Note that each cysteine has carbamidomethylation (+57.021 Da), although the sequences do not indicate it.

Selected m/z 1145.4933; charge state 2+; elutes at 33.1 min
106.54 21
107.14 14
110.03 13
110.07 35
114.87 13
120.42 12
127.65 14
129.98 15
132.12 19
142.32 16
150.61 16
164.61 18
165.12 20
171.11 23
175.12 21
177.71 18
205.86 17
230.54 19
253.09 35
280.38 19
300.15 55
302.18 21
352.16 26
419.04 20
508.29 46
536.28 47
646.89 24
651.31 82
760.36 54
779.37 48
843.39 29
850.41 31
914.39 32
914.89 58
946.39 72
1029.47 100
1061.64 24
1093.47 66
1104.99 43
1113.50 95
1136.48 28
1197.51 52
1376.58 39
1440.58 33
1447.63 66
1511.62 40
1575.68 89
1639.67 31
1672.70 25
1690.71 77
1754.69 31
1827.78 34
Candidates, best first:
1. IGEVHDGAATMDWM[Oxidation]AQEQER: 0.99
Formula: C94H144N28O35S2
Precursor mass error: -3.0 ppm
Share of listed intensity explained: 76%
Bond coverage: 10 of 19
Protein's organism: Prevotella intermedia
Order not shown by the fragments: I1-G2, G7-A8, T10-D12, W13-M14, A15-E19
Fragment ions: immonium H = 110.07, b2 = 171.11, y1 = 175.12, b3 = 300.15, internal VHD = 352.16, a5 = 508.29, b5 = 536.28, b6 = 651.31, y6 = 760.36, b8 = 779.37, y7-CH4SO = 843.39, b9 = 850.41, y16-CH4SO 2+ = 914.39, y16-CH4SO 2+ isotope = 914.89, y16 2+ = 946.39, y8-CH4SO = 1029.47, y8 = 1093.47, parent-CH4SO 2+ = 1113.50, parent-H2O 2+ = 1136.48, b12 = 1197.51, y11-CH4SO = 1376.58, y11 = 1440.58, y12-CH4SO = 1447.63, y12 = 1511.62, y14-CH4SO = 1575.68, y14 = 1639.67, y15-CH4SO = 1690.71, y15 = 1754.69, y16-CH4SO = 1827.78

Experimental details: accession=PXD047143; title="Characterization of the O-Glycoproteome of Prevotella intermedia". The sample comes from Prevotella intermedia ATCC 25611 = DSM 20706. Conditions of this sample: strain: ATCC 25611. Digestion of the proteins employed trypsin. Analysis was carried out on Orbitrap Fusion Lumos.